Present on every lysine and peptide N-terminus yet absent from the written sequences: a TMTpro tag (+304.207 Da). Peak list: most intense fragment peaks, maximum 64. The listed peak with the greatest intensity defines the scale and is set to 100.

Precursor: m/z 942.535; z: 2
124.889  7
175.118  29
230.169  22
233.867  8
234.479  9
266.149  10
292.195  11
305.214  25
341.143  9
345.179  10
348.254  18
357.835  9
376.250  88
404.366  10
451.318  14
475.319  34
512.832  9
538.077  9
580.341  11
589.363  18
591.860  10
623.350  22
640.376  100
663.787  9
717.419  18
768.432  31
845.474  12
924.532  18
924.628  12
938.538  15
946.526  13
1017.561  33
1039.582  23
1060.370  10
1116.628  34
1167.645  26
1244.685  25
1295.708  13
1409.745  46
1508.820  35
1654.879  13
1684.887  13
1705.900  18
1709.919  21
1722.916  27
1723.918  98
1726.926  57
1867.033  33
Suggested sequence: AVNQQTAVQPPATVR, 0.99
Matched intensity: 58%; Backbone bonds with an ion: 10 of 14; Protein match: Aminopeptidase N (Anpep, P97449); Position in protein: 523-537; Protein's organism: Mus musculus; Measured neutral mass: 1883.055 Da; Order not fixed by the main ion series: P10-V14
Assignments: 175.118 is y1 | 266.149 is internal PPA | 305.214 is whole tag | 348.254 is a1 | 376.250 is b1 | 475.319 is b2 | 589.363 is b3 | 623.350 is y6-NH3 | 640.376 is y6 | 717.419 is b4 | 768.432 is y7 | 845.474 is b5 | 938.538 is y9 | 946.526 is b6 | 1017.561 is b7 | 1039.582 is y10 | 1116.628 is b8 | 1167.645 is y11 | 1244.685 is b9 | 1295.708 is y12 | 1409.745 is y13 | 1508.820 is y14

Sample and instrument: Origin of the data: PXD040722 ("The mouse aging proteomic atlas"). Biological source: Mus musculus. Sample details: strain: C57BL/6J; genotype: wild type; mixed in run: ages 6, 15, 24 and 30 months. Digestion was done with trypsin. Note that the instrument was Orbitrap Fusion Lumos.